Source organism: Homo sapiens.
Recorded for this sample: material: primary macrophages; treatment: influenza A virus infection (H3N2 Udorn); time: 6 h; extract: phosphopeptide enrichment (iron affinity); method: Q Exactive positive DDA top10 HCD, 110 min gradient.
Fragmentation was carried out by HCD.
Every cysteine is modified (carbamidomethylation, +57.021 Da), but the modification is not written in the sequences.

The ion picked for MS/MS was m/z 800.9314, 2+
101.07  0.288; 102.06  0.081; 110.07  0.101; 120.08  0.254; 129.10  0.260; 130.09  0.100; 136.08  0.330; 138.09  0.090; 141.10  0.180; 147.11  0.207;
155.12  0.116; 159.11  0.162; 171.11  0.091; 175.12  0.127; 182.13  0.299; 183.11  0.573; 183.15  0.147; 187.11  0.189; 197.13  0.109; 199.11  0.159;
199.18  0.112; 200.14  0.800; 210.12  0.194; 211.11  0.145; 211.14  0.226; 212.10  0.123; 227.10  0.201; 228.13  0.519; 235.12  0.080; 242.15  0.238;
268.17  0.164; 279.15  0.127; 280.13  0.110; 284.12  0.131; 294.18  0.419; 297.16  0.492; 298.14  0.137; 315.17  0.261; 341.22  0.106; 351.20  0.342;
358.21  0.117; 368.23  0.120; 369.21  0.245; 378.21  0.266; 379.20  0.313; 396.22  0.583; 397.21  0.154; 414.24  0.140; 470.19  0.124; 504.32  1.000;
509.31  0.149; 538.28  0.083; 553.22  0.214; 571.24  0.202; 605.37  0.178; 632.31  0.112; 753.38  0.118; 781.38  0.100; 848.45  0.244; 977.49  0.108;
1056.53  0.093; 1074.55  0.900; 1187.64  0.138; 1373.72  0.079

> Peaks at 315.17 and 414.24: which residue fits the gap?
A residue mass of 99.07, that of valine (V), matches the observed gap of 99.07.

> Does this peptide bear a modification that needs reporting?
No reportable modification.

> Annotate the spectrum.
147.11: y1 +K | 294.18: y2 +F | 504.32: y4 +PL | 605.37: y5 +T | 848.45: y8 +GGE | 977.49: y9 +E | 1074.55: y10 +P | 1373.72: y13 +SVL | 228.13: b2 +QV | 315.17: b3 +S | 414.24: b4 +V | 129.10: y1-H2O | 130.09: y1-NH3 | 1056.53: y10-H2O | 210.12: b2-H2O | 211.11: b2-NH3 | 297.16: b3-H2O | 397.21: b4-NH3 | 509.31: b5-H2O | 101.07: a1 | 200.14: a2 | 159.11: internal-VS-CO | 171.11: internal-TP-CO | 183.15: internal-LP-CO | 187.11: internal-VS | 199.11: internal-TP | 211.14: internal-LP | 227.10: internal-PE | 284.12: internal-PEG | 358.21: internal-PLF | 470.19: internal-PEGGE | 571.24: internal-PEGGET | 102.06: Imm-E | 120.08: Imm-F

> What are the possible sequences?
QVSVLPEGGETPLFK (confidence 99%)

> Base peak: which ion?
The peak at m/z 504.32 is y4: the last 4 residues (PLFK), charge 1+.

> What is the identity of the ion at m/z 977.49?
At m/z 977.49: y9, corresponding to the last 9 residues (EGGETPLFK), charge 1+.

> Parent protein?
Gelsolin (GSN, P06396), residues 376 to 390.